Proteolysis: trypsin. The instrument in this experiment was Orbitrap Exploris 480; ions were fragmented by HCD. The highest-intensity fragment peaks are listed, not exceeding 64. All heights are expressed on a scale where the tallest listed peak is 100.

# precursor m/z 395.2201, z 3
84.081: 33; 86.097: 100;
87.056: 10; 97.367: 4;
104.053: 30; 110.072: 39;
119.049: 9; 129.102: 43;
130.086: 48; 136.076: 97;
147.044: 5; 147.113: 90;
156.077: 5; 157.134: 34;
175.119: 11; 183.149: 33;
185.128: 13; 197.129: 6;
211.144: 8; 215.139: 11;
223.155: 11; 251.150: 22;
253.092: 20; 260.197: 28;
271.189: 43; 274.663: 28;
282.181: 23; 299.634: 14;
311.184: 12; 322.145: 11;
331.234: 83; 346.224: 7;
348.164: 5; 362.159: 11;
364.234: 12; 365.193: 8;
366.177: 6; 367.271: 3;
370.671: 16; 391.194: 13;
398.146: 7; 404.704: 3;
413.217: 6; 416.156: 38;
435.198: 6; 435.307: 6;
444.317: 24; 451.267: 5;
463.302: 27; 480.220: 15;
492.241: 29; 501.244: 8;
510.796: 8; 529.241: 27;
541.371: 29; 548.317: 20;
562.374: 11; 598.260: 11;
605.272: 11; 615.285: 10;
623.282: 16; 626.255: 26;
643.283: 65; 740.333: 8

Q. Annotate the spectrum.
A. 86.097: immonium L/I | 136.076: immonium Y | 147.113: y1 | 331.234: y3 | 643.283: b5 | 130.086: y1-NH3 | 271.189: y5++ | 129.102: y1-H2O | 110.072: immonium H | 416.156: b3 | 157.134: int IA-CO | 183.149: int PI-CO | 84.081: immonium K-NH3 | 541.371: y5 | 260.197: y2 | 529.241: b4 | 626.255: b5-NH3 | 444.317: y4 | 282.181: int PIA | 251.150: int HL | 253.092: int DH | 370.671: b6++ | 480.220: int DHLN | 185.128: int IA | 322.145: b5++ | 223.155: int HL-CO | 362.159: b6-NH3++ | 87.056: immonium N | 615.285: a5 | 211.144: int PI | 365.193: int HLN | 510.796: y9++ | 740.333: b6 | 501.244: a4 | 398.146: b3-H2O | 366.177: int DHL

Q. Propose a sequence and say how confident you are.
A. YDHLNPIALK
Confidence in the match: 0.99

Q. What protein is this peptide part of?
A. TRAP dicarboxylate transporter-DctP subunit (Pden_1563, A1B2B9), residues 289 to 298.

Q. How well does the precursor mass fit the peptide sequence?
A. With a calculated m/z of 395.2205, the error comes to -1.0 ppm.

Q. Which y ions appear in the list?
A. y1, y2, y3, y4, y5 and y9.

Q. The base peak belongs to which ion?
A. The identity of the m/z 86.097 peak is immonium L/I: the immonium ion of leucine or isoleucine.